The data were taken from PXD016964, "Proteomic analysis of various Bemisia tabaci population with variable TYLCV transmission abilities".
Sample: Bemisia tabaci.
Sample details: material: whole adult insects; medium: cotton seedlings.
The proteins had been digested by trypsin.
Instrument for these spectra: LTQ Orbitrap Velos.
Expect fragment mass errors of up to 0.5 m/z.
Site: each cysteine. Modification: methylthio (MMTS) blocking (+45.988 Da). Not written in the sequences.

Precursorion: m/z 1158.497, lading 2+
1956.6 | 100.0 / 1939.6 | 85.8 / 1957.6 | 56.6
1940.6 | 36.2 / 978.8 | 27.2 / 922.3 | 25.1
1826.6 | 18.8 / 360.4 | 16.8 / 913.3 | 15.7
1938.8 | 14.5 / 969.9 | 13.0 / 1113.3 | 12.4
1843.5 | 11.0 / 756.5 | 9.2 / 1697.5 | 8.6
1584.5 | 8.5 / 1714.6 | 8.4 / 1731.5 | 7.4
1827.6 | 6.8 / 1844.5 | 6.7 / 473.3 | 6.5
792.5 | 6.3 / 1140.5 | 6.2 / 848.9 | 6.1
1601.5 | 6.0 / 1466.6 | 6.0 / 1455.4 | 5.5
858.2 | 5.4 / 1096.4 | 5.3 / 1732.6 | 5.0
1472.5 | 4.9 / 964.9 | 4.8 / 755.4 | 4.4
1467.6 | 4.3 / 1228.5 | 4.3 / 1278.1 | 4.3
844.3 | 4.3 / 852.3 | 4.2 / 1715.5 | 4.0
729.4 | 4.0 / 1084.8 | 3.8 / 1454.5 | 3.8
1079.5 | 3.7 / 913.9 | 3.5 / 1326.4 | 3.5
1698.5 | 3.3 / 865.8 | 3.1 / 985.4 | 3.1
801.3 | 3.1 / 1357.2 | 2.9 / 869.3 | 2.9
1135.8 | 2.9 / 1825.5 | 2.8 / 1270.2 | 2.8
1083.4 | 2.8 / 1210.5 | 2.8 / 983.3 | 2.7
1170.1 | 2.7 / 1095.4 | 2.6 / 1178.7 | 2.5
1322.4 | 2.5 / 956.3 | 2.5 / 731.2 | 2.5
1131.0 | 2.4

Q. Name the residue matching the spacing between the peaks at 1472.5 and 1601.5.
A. Observed 129.0, residue mass 129.0, matched to glutamate (E).

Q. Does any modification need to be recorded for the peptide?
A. No modification to report.

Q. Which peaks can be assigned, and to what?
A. 473.3: y4 | 844.3: y7 +ELE | 869.3: b7 | 1113.3: b9 +MI | 1228.5: b10 +D | 1472.5: b12 +DE | 1601.5: b13 +E | 1714.6: b14 +L | 1843.5: b15 +E | 922.3: b15++ | 1956.6: b16 +I | 978.8: b16++ | 956.3: y8-NH3 | 852.3: b7-NH3 | 983.3: b8-NH3 | 1095.4: b9-H2O | 1096.4: b9-NH3 | 1210.5: b10-H2O | 1326.4: b11-NH3 | 1454.5: b12-H2O | 1455.4: b12-NH3 | 1584.5: b13-NH3 | 1697.5: b14-NH3 | 1825.5: b15-H2O | 1826.6: b15-NH3 | 913.3: b15-H2O++ | 1938.8: b16-H2O | 1939.6: b16-NH3 | 969.9: b16-H2O++ | 1698.5: b14-NH3 isotope | 1715.5: b14 isotope | 1827.6: b15-NH3 isotope | 1844.5: b15 isotope | 1940.6: b16-NH3 isotope | 1957.6: b16 isotope

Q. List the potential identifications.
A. QPHDYIDMIDDEELEIPDE
P(correct): 99%

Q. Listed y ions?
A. y4 and y7.

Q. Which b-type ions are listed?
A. b7, b9, b10, b12, b13, b14, b15 and b16.

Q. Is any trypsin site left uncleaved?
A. No missed cleavages.